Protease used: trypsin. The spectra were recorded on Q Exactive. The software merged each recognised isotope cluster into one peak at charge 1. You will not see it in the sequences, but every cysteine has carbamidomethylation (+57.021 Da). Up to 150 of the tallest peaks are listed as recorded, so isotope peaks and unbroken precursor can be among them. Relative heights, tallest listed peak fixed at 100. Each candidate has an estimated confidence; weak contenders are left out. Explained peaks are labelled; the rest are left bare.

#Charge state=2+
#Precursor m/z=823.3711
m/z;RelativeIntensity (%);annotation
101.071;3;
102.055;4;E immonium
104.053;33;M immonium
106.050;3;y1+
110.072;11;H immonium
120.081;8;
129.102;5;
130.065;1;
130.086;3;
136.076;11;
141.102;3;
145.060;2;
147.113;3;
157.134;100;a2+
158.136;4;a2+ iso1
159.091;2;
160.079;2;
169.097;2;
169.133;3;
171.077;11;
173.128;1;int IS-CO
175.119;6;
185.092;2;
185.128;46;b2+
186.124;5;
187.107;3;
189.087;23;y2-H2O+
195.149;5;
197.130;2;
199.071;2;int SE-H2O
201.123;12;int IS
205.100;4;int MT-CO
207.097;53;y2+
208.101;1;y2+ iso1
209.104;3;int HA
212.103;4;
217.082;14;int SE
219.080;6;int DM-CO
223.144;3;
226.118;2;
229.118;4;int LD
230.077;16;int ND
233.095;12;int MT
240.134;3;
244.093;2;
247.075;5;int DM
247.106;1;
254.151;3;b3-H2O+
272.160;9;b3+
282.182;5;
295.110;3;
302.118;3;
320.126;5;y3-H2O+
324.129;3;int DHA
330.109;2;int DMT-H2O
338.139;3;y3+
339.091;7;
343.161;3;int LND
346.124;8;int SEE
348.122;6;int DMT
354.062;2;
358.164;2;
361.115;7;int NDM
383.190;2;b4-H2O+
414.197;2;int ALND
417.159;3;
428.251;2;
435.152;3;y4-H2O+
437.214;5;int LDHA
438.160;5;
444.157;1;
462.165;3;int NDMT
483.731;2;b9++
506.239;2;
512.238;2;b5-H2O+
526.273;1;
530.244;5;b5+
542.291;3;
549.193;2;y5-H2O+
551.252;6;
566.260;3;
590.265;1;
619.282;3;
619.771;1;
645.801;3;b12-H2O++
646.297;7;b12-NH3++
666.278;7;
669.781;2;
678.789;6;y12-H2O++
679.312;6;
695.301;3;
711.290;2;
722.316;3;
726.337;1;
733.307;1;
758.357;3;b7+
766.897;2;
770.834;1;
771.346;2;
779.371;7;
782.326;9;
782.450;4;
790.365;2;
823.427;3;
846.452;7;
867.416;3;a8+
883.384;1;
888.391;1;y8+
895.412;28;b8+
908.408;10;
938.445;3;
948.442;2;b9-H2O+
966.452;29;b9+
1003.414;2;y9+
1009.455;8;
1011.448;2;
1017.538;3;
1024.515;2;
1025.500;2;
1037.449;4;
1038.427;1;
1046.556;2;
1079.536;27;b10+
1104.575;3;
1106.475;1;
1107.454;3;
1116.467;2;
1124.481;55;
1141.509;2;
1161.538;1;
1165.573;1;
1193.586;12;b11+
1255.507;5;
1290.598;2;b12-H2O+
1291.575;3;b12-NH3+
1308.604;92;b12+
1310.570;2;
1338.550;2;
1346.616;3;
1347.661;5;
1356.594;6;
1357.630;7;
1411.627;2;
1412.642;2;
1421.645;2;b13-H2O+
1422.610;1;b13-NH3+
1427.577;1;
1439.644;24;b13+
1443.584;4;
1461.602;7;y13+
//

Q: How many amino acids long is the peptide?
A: It contains 15 residues.

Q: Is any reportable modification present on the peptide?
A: No, there is none to report.

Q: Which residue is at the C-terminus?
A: Serine [S].

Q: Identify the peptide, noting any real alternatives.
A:
1) AISEELDHALNDMTS [99%]

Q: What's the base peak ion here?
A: The ion observed at m/z 157.134 is a2+. It represents the first 2 residues (AI), charge 1+, minus CO.

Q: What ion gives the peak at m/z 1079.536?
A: The m/z 1079.536 peak is b10+, meaning the first 10 residues (AISEELDHAL), charge 1+.

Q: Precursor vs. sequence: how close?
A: That is an error of -1.5 ppm, since the calculated m/z is 823.3723.